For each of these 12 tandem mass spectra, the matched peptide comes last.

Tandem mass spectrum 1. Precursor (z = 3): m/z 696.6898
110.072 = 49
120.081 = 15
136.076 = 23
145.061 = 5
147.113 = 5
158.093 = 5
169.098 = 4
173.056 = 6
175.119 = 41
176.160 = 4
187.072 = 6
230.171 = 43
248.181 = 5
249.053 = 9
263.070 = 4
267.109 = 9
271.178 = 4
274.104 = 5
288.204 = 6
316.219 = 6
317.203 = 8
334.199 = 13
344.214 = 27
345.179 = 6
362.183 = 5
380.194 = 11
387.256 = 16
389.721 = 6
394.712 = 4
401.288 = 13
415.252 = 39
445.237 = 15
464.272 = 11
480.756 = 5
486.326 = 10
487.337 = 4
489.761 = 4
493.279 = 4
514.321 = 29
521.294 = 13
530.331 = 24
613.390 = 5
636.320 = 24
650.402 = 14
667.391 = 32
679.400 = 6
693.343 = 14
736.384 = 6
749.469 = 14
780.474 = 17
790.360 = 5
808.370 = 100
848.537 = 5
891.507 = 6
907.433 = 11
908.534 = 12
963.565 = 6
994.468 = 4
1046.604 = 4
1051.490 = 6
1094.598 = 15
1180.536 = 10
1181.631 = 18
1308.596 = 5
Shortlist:
- (tmt)-SFGDGDVSGEQLHEILR (confidence 99%)
Labelled peaks: imm(H) 110.072, imm(F) 120.081, SG internal 145.061, y1-NH3 158.093, GD internal 173.056, y1 175.119, GE internal 187.072, whole tag 230.171, HE internal 267.109, y2-NH3 271.178, SGE internal 274.104, y2 288.204, b1 317.203, y5²⁺ 334.199, LHE-H2O internal 362.183, LHE internal 380.194, y3 401.288, b2 464.272, LHEI internal 493.279, b3 521.294, y4 530.331, b4 636.320, y5 667.391, b5 693.343, y6 780.474, b6-H2O 790.360, b6 808.370, y7-NH3 891.507, b7 907.433, y7 908.534, b8 994.468, b9 1051.490, y9 1094.598, b10 1180.536, y10 1181.631, b11 1308.596

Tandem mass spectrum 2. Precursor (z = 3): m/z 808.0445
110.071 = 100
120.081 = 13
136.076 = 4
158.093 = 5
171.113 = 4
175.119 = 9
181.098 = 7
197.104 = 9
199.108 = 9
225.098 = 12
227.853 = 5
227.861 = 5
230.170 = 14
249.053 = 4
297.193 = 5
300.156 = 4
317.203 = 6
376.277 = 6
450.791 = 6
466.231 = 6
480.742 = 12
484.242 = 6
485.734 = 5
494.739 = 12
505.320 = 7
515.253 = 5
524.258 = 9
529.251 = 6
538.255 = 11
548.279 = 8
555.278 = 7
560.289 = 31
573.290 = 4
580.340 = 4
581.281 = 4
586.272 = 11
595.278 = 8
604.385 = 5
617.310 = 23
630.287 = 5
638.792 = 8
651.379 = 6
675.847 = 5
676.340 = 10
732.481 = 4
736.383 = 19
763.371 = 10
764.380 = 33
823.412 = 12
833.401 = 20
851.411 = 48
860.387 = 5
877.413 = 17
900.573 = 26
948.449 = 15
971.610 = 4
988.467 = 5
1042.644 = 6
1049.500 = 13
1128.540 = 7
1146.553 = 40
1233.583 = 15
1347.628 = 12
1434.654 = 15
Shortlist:
- (tmt)-SAGDGFSHSNSPTANSGAGATGSR (confidence 99%)
Labelled peaks: imm(H) 110.071, imm(F) 120.081, y1-NH3 158.093, PT-CO internal 171.113, y1 175.119, PT-H2O internal 181.098, SH-CO internal 197.104, PT internal 199.108, SH internal 225.098, whole tag 230.170, b1 317.203, b8-H2O²⁺ 485.734, b8²⁺ 494.739, b9-H2O²⁺ 529.251, b9²⁺ 538.255, y6 548.279, b4 560.289, b10-H2O²⁺ 586.272, b10²⁺ 595.278, b5 617.310, b11²⁺ 638.792, y8 676.340, a6 736.383, y9 763.371, b6 764.380, a7 823.412, b7-H2O 833.401, b7 851.411, y10-NH3 860.387, y10 877.413, y11 948.449, b8 988.467, y12 1049.500, y13-H2O 1128.540, y13 1146.553, y14 1233.583, y15 1347.628, y16 1434.654

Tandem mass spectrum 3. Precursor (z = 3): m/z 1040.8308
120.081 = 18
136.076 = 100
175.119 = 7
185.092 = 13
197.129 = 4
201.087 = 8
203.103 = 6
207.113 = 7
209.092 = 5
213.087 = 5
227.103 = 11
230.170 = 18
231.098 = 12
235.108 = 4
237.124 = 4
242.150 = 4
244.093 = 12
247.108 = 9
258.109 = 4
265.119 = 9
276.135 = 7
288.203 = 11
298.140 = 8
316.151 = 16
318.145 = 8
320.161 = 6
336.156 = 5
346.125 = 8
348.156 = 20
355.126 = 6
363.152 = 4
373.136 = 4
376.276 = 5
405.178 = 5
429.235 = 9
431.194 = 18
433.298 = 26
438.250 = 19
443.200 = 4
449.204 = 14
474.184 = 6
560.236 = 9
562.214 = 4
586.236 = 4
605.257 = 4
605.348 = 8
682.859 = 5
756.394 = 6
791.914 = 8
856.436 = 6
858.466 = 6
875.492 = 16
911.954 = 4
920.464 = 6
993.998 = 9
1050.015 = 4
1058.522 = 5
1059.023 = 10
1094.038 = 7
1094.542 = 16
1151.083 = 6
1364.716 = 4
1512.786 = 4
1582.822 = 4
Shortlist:
- (ac)-AAYTEDQLAEFQEAFNLFDNRGDGK(tmt) (confidence 99%)
Labelled peaks: imm(F) 120.081, imm(Y) 136.076, b2 185.092, AE internal 201.087, TE-CO internal 203.103, AY-CO internal 207.113, TE-H2O internal 213.087, whole tag 230.170, TE internal 231.098, AY internal 235.108, YT-CO internal 237.124, QL internal 242.150, DQ internal 244.093, YT-H2O internal 247.108, QE internal 258.109, YT internal 265.119, FQ internal 276.135, AYT-H2O internal 318.145, a3 320.161, AYT internal 336.156, TED internal 346.125, b3 348.156, EDQ-H2O internal 355.126, EDQ internal 373.136, y1 376.276, EFQ internal 405.178, b4-H2O 431.194, y2 433.298, y6²⁺ 438.250, DNRG internal 443.200, b4 449.204, TEDQ internal 474.184, b5-H2O 560.236, y4 605.348, y10²⁺ 682.859, y11²⁺ 756.394, y12²⁺ 791.914, y13²⁺ 856.436, y6-NH3 858.466, y6 875.492, y14-NH3²⁺ 911.954, y14²⁺ 920.464, y15²⁺ 993.998, y16-NH3²⁺ 1050.015, y16²⁺ 1058.522, y16²⁺+i 1059.023, y17²⁺ 1094.038, y17²⁺+i 1094.542, y10 1364.716, y12 1582.822

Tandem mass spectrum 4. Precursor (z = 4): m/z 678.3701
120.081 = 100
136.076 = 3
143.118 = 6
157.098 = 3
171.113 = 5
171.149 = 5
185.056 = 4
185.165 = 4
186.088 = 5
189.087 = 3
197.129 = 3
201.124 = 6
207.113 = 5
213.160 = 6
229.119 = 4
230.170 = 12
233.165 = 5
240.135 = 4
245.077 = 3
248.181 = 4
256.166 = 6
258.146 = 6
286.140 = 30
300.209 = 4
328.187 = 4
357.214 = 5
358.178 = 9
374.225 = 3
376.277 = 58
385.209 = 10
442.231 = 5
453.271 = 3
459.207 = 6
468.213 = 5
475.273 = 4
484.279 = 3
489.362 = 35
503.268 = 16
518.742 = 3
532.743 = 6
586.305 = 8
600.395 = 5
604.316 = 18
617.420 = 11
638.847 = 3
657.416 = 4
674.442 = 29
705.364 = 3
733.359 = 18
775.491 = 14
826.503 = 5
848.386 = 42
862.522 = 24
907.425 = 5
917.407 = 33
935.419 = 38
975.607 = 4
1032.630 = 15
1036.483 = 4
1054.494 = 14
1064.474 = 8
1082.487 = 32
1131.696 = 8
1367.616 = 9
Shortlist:
- (tmt)-SGETEDSFIGDLVVGLSTGQIK(tmt) (confidence 99%)
Labelled peaks: imm(F) 120.081, IG-CO internal 143.118, VG internal 157.098, IG internal 171.113, LV-CO internal 185.165, GQ internal 186.088, ST internal 189.087, LS internal 201.124, LV internal 213.160, DL internal 229.119, whole tag 230.170, GLS-H2O internal 240.135, ED internal 245.077, VVG internal 256.166, GLS internal 258.146, IGD internal 286.140, DLV internal 328.187, VGLS internal 357.214, b2 374.225, y1 376.277, GDLV internal 385.209, a3 475.273, y2 489.362, b3 503.268, b4-H2O 586.305, y3-NH3 600.395, b4 604.316, y3 617.420, y4-NH3 657.416, y4 674.442, a5 705.364, b5 733.359, y5 775.491, b6 848.386, y6 862.522, a7 907.425, b7-H2O 917.407, b7 935.419, y7 975.607, y8 1032.630, a8 1054.494, b8-H2O 1064.474, b8 1082.487, y9 1131.696, b11 1367.616

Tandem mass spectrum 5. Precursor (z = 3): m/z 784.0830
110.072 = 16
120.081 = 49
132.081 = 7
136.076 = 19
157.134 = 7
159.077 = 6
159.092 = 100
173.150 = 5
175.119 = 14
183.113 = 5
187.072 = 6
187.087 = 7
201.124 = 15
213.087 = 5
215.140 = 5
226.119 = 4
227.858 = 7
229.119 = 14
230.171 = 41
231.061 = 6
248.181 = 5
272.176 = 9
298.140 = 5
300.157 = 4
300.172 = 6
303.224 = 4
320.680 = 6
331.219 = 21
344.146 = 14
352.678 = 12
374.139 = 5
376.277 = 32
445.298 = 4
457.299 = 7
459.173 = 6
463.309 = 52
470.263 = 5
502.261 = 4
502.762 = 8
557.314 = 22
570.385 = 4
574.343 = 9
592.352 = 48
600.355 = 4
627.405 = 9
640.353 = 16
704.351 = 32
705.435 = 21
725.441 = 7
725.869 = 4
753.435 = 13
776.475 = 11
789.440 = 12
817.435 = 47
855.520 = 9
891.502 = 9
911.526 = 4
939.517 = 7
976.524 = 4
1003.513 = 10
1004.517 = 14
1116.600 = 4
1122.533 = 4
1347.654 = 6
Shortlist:
- (tmt)-TPEM(ox)LWLDDLDALESK(tmt) (confidence 99%)
Labelled peaks: DA-CO internal 159.077, imm(W) 159.092, DA internal 187.072, LD-CO internal 201.124, LD internal 229.119, whole tag 230.171, DD internal 231.061, LW-CO internal 272.176, LDA internal 300.157, LW internal 300.172, a1 303.224, b1 331.219, LDD internal 344.146, PEM(ox) internal 374.139, y1 376.277, y2-H2O 445.298, DDLD internal 459.173, y2 463.309, b3 557.314, y3-H2O 574.343, y3 592.352, b4-CH4SO 640.353, b4 704.351, y4 705.435, b5-CH4SO 753.435, y5 776.475, a5 789.440, b5 817.435, y6 891.502, b6-CH4SO 939.517, b6 1003.513, b7 1116.600

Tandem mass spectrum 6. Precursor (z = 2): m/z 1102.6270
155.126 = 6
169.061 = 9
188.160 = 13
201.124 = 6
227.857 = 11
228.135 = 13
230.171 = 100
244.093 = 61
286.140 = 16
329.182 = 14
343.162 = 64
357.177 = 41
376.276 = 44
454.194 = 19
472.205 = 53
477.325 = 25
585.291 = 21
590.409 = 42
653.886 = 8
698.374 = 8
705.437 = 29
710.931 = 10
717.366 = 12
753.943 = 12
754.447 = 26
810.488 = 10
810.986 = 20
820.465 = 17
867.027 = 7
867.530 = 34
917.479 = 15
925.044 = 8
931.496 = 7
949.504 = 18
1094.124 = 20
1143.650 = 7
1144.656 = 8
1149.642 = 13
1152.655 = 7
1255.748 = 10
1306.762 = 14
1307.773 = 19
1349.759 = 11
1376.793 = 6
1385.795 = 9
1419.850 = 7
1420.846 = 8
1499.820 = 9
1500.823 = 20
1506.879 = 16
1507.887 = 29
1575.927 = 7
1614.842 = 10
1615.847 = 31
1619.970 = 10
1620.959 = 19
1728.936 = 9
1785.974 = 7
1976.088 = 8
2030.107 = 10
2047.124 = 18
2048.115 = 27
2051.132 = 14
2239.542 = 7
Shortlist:
- (ac)-SGGLDILSLK(tmt)EDDITK(tmt) (confidence 99%)
Labelled peaks: b2-H2O 169.061, LS internal 201.124, GGL internal 228.135, whole tag 230.171, b3 244.093, GLD internal 286.140, a4 329.182, GGLD internal 343.162, b4 357.177, y1 376.276, b5-H2O 454.194, b5 472.205, y2 477.325, b6 585.291, y3 590.409, b7 698.374, y4 705.437, K(tmt)EDD internal 717.366, y9²⁺ 753.943, y10²⁺ 810.488, y10²⁺+i 810.986, y5 820.465, y11²⁺ 867.027, y6-H2O 931.496, y6 949.504, precursor-NH3²⁺ 1094.124, b10 1255.748, y7 1306.762, y7+i 1307.773, y8 1419.850, y8+i 1420.846, b12 1499.820, y9 1506.879, b13 1614.842, y10 1619.970

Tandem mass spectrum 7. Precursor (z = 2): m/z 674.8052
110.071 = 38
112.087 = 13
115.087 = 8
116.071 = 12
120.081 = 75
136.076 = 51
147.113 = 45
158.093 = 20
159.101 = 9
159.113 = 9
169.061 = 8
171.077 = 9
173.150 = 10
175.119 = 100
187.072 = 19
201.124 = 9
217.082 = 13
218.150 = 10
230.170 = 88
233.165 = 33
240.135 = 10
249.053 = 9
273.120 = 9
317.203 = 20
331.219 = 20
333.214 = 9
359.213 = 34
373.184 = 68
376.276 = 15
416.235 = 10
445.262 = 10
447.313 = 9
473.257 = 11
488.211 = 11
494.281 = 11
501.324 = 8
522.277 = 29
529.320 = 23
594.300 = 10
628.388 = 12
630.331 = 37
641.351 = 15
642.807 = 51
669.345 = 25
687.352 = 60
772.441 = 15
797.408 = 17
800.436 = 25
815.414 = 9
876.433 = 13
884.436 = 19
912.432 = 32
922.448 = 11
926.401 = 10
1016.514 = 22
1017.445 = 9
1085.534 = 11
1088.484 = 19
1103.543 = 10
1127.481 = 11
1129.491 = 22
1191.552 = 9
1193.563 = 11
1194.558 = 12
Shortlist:
- (tmt)-EYFQDM(ox)DR (confidence 99%)
Labelled peaks: imm(R-NH3) 112.087, imm(F) 120.081, imm(Y) 136.076, y1-NH3 158.093, y1 175.119, whole tag 230.170, y2-NH3 273.120, a1 331.219, b1 359.213, y3-CH4SO 373.184, y4-CH4SO 488.211, a2 494.281, b2 522.277, a3 641.351, precursor-CH4SO²⁺ 642.807, b3 669.345, b4 797.408, a5 884.436, b5 912.432, y7-CH4SO 926.401

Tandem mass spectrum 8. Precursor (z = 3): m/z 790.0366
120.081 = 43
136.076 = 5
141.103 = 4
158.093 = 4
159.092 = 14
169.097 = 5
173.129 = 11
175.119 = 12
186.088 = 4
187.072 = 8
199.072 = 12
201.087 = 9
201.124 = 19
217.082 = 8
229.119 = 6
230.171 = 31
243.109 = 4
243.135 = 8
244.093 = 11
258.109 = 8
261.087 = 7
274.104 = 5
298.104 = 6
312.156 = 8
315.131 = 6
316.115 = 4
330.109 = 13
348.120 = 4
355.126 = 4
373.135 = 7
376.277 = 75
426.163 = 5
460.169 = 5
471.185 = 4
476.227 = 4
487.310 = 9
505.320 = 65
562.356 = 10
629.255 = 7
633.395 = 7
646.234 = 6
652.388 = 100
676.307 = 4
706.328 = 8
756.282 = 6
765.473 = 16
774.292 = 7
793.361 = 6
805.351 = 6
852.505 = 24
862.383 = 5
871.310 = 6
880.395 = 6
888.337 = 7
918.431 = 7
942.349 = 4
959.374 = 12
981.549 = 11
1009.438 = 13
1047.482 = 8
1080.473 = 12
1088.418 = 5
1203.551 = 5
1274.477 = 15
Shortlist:
- (tmt)-EMTDSSEAIQELEAEWDR (confidence 90%)
Labelled peaks: y1-NH3 158.093, imm(W) 159.092, y1 175.119, whole tag 230.171, y3 476.227, y5 676.307, b4 706.328, b5 793.361, y6 805.351, b6-H2O 862.383, b6 880.395, y7 918.431, b7 1009.438, y8 1047.482, b8 1080.473

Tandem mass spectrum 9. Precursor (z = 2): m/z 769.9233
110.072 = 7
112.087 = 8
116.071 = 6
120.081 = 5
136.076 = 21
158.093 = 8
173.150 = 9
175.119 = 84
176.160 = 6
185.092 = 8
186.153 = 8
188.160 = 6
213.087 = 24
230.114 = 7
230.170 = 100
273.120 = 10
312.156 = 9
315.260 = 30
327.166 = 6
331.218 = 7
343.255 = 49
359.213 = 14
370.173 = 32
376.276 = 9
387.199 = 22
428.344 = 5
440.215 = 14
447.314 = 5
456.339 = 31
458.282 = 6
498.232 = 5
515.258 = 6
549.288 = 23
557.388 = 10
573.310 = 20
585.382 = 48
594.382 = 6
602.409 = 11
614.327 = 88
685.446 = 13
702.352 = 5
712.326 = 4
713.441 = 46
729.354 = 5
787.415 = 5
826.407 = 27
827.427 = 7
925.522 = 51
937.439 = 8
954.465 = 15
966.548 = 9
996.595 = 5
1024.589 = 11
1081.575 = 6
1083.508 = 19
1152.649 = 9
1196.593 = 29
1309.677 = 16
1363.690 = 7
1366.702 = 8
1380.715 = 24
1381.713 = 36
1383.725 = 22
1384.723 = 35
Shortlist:
- (tmt)-LLEQPDVQPDR (confidence 99%)
Labelled peaks: imm(R-NH3) 112.087, y1-NH3 158.093, y1 175.119, PD-CO internal 185.092, PD internal 213.087, whole tag 230.170, y2-NH3 273.120, PDV internal 312.156, a1 315.260, b1 343.255, y3-NH3 370.173, y3 387.199, a2 428.344, QPDV internal 440.215, b2 456.339, y4-NH3 498.232, y4 515.258, a3 557.388, b3 585.382, y5 614.327, a4 685.446, y6-NH3 712.326, b4 713.441, y6 729.354, y7 826.407, b6 925.522, y8-NH3 937.439, y8 954.465, a7 996.595, b7 1024.589, y9 1083.508, b8 1152.649, y10 1196.593

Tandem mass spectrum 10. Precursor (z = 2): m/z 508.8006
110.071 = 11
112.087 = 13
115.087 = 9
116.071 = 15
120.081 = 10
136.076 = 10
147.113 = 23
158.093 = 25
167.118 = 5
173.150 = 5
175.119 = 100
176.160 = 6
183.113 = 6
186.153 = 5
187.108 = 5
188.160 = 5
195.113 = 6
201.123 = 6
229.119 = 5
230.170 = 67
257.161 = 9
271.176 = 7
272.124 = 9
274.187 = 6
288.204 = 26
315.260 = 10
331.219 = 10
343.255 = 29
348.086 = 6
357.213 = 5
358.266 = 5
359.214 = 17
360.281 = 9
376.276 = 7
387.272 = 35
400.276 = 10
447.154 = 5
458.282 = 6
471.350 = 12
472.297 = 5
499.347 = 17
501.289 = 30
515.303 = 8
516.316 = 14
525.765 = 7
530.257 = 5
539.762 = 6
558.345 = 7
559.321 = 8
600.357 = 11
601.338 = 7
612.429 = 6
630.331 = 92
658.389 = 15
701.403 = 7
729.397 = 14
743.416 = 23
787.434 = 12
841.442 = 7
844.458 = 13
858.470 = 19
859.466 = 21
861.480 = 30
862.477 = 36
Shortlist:
- (tmt)-EVGDLVR (confidence 99%)
Labelled peaks: imm(R-NH3) 112.087, y1-NH3 158.093, y1 175.119, whole tag 230.170, y2-NH3 257.161, VGD internal 272.124, y2 274.187, a1 331.219, b1 359.214, y3 387.272, b2 458.282, b3 515.303, y5 559.321, b4 630.331, y6 658.389, b5 743.416

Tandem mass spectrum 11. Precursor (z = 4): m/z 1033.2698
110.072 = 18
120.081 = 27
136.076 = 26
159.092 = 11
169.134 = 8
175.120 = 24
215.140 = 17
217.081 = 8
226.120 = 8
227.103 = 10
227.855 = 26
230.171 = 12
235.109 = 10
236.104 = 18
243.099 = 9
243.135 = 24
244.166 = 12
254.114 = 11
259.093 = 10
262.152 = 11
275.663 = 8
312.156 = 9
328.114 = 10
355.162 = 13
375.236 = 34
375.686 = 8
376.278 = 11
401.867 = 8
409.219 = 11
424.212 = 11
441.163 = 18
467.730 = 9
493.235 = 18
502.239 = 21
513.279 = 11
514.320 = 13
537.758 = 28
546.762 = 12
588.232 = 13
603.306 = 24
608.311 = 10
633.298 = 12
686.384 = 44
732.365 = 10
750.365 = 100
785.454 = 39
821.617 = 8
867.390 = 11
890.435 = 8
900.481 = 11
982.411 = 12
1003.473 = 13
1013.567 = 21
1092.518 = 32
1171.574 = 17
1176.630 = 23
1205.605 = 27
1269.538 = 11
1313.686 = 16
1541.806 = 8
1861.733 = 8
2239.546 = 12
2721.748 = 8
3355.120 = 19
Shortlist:
- (tmt)-GYQGDPSSALLELLDPEQNANFLDHYLDVPVDLSR (confidence 90%)
Labelled peaks: imm(H) 110.072, imm(F) 120.081, imm(Y) 136.076, y1 175.120, LE-CO internal 215.140, PE internal 227.103, whole tag 230.171, LE internal 243.135, y2 262.152, DVP internal 312.156, PEQ internal 355.162, y3 375.236, y6 686.384, b5 750.365, y7 785.454, y8 900.481, b8-H2O 1003.473, y9 1013.567, b9 1092.518, y20²⁺ 1171.574, y10 1176.630, b10 1205.605, y11 1313.686, y13 1541.806

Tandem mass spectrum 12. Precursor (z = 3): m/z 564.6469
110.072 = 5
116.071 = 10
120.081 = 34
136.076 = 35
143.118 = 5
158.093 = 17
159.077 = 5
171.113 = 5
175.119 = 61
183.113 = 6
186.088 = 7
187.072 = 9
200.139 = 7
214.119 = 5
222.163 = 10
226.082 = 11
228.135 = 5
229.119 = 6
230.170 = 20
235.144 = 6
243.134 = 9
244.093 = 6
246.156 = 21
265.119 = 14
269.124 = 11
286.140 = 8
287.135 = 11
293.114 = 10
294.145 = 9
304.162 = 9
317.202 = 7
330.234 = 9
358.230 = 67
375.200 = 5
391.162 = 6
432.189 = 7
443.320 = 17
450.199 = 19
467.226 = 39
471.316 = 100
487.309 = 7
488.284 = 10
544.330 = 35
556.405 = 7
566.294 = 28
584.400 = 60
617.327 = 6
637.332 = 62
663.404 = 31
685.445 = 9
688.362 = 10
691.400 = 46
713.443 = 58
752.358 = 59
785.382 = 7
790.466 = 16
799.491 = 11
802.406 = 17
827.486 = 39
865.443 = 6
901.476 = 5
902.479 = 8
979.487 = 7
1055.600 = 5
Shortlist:
- (tmt)-QILENLDAVYER (confidence 90%)
Labelled peaks: imm(Y) 136.076, AV-CO internal 143.118, y1-NH3 158.093, DA-CO internal 159.077, AV internal 171.113, y1 175.119, DA internal 187.072, NL-CO internal 200.139, EN-H2O internal 226.082, NL internal 228.135, LD internal 229.119, whole tag 230.170, LE internal 243.134, EN internal 244.093, YE-CO internal 265.119, DAV internal 286.140, y2-NH3 287.135, YE internal 293.114, y2 304.162, a1 330.234, b1 358.230, a2 443.320, y3-NH3 450.199, y3 467.226, b2 471.316, a3 556.405, y4 566.294, b3 584.400, y5 637.332, a4 685.445, b4 713.443, y6 752.358, a5 799.491, b5 827.486, y7 865.443, y8 979.487, b7 1055.600

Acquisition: The biological material was derived from Drosophila melanogaster. The sample: extract: iPOND streptavidin pull-down of EdU-labelled nascent chromatin; multiplexed conditions: EdU pulse and thymidine chase replicates. The proteins had been digested by trypsin. For these spectra the fragmentation method was HCD.